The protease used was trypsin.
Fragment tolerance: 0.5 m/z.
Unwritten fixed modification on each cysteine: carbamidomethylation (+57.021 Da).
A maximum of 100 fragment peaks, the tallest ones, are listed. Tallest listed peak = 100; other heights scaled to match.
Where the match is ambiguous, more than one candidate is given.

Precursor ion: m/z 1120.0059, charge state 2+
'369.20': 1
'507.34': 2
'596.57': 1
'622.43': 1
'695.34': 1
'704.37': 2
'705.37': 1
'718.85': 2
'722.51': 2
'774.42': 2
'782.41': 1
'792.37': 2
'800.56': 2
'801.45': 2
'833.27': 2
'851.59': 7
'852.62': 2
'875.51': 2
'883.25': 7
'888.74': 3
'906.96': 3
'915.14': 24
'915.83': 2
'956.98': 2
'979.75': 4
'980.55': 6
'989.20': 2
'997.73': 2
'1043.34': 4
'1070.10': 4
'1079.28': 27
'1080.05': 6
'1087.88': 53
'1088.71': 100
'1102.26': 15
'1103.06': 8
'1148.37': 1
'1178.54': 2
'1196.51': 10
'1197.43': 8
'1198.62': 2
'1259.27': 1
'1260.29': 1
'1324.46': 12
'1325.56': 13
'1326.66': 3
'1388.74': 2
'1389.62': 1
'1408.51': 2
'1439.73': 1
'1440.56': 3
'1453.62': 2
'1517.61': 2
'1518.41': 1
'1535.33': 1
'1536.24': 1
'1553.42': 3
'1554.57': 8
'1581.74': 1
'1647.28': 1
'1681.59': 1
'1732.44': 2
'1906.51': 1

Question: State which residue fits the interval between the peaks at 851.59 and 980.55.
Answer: The spacing comes out at 128.96. That corresponds to glutamate (E), residue mass 129.04.

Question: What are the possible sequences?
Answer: [Gln->pyro-Glu]-QAVEM[Oxidation]KNDKSEEEQSSSSVK (99%)

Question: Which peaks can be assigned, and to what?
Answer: 507.34 y5, 851.59 y8, 852.62 y8 M+1, 915.14 b8 or y16++, 979.75 y17++, 980.55 y9, 1043.34 b9, 1102.26 a10, 1196.51 y11, 1197.43 y11 M+1, 1324.46 y12, 1517.61 b13, 1553.42 y14

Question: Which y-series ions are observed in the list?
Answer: y5, y8, y9, y11, y12, y14 and y17.

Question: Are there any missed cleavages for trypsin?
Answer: 2 skipped, after K6 and K9.

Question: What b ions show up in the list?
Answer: b9 and b13.